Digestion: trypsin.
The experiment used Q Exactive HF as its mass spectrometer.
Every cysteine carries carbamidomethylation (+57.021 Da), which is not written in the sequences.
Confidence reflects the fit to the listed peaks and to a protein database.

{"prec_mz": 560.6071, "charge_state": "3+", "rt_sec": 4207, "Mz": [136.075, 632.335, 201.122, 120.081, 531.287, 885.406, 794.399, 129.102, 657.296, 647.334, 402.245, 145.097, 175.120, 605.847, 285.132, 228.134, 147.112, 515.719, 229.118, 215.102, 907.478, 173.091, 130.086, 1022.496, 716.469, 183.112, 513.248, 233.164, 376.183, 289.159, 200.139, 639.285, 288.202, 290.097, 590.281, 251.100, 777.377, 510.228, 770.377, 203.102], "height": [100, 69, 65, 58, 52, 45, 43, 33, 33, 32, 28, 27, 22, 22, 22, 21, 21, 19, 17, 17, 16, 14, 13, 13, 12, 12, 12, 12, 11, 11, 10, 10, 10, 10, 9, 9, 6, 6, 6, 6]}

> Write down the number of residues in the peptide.
14 residues.

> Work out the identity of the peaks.
175.120  y1+
288.202  y2+
402.245  y3+
531.287  y4+
632.335  y5+
229.118  b2+
376.183  b3+
513.248  b4+
657.296  b6+
770.377  b7+
885.406  b8+
777.377  y6-H2O+
639.285  b6-H2O+
201.122  a2+
200.139  internal NI-CO
228.134  internal NI
285.132  internal FH
120.081  imm. F
136.075  imm. Y

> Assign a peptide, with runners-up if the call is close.
DIFHSGLDYTENIR
Probability: 0.99

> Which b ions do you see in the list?
b2, b3, b4, b6, b7 and b8.

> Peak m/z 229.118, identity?
m/z: 229.118 | Ion: b2+ | Description: the first 2 residues (DI), charge 1+